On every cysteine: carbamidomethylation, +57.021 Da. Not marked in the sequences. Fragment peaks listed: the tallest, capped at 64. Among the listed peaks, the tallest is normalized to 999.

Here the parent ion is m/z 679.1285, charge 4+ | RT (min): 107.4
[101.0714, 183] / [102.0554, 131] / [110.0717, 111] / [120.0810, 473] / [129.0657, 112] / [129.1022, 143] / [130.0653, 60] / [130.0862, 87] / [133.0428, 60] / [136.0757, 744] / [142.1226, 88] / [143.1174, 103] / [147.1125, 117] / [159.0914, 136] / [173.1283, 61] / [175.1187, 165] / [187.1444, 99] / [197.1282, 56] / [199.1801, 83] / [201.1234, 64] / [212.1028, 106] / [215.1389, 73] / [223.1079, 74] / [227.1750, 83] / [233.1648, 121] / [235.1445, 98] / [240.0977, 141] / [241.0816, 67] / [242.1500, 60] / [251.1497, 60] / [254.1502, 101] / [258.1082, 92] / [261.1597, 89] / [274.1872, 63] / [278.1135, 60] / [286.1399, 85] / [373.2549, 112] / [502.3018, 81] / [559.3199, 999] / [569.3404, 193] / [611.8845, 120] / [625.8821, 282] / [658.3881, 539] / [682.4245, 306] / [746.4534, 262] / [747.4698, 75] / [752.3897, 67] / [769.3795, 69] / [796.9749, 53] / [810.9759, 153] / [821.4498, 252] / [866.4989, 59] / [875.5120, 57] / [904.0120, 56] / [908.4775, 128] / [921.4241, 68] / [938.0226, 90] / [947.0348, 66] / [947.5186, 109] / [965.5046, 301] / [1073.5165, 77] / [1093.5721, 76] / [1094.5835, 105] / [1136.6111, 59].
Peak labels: imm. Q at 101.0714; imm. E at 102.0554; b2-NH3++ at 120.0810; imm. Y at 136.0757; y1 at 175.1187; int(LL-CO) at 199.1801; int(LL) at 227.1750; b4-NH3++ at 233.1648; int(QE-H2O) at 240.0977; int(LQ) at 242.1500; int(QE) at 258.1082; y2 at 274.1872; int(VGE) at 286.1399; y3 at 373.2549; y4 at 502.3018; y5 at 559.3199; b9++ at 569.3404; b10++ at 625.8821; y6 at 658.3881; b11++ at 682.4245; b12++ at 746.4534; b13++ at 810.9759; y7 at 821.4498; b14-NH3++ at 866.4989; y8 at 908.4775; b16-H2O++ at 938.0226; b16++ at 947.0348; y9 at 965.5046; y10 at 1093.5721
ID: VRLLREELQLLQEQGSYVGEVVR
Confidence: secure, 99%
Chemical formula: C119H201N35O37 | Calculated monoisotopic mass: 2712.4923 Da | Precursor mass error: -2.7 ppm | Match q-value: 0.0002 | Order not fixed by the main ion series: V1-Q9

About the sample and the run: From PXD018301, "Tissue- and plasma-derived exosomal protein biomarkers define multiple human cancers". The study's record names Homo sapiens and Mus musculus. The sample: strain: Pan02 (pancreatic cancer cell line); material: exosomes from cell culture supernatant; extract: sequential ultracentrifugation, tryptic digest. Digestion was done with trypsin. Fragmentation was carried out by HCD.